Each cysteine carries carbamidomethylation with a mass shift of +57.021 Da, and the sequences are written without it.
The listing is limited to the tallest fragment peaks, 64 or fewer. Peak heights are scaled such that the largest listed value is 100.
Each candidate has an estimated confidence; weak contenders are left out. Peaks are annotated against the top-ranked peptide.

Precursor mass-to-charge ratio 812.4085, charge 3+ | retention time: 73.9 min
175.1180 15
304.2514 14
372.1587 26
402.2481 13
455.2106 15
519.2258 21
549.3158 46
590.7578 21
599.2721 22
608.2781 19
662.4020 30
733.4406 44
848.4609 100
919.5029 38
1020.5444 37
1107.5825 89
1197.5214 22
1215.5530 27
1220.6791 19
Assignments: 175.1180 (y1); 372.1587 (b3-H2O); 402.2481 (y3); 549.3158 (y4); 599.2721 (b10-H2O 2+); 608.2781 (b10 2+); 662.4020 (y5); 733.4406 (y6); 848.4609 (y7); 919.5029 (y8); 1020.5444 (y9); 1107.5825 (y10); 1215.5530 (b10); 1220.6791 (y11)
Proposed sequence: ELM(+15.99)GPWNKNEISTADAIFVQR, probability 99%
Precursor mass error: +3.5 ppm | Explained intensity: 85% | Bond coverage: 10 of 20 | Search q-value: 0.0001 | Source protein: Plasminogen activator inhibitor 1 (Serpine1, P22777) | Position in protein: 104-124 | Species: Mus musculus | Neutral mass: 2434.204 Da | Residues the ladder does not order: E1-E10, V19-Q20

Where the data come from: Origin (species): Mus musculus. Digestion of the proteins employed trypsin. Spectra were recorded on Q Exactive using HCD fragmentation.